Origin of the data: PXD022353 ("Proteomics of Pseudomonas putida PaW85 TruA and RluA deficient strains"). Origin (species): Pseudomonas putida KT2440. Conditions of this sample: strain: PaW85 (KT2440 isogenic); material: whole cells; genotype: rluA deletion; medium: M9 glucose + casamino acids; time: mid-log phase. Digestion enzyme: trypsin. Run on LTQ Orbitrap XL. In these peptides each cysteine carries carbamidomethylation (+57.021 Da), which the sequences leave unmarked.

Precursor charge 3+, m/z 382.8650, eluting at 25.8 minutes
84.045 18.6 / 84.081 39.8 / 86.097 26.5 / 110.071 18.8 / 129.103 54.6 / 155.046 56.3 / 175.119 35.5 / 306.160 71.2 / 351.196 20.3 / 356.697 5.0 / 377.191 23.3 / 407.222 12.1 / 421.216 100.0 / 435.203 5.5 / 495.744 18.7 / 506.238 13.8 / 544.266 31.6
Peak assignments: 175.119 y1, 306.160 y2, 435.203 y3, 506.238 y4, 495.744 y8++, 356.697 b6++, 421.216 b7++, 377.191 p-NH3+++, 84.045 E-H2O immonium
Best hit: RREQAAEMR
Certainty: 0.99
Molecular formula: C44H79N19O15S | Calculated monoisotopic mass: 1145.5724 Da | Error: +0.7 ppm | Matched intensity: 53% | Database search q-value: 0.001 | From protein: Heat shock protein 15 (hslR, Q88R83) | Observed mass: 1145.573 Da | Order taken from the database: R2-A5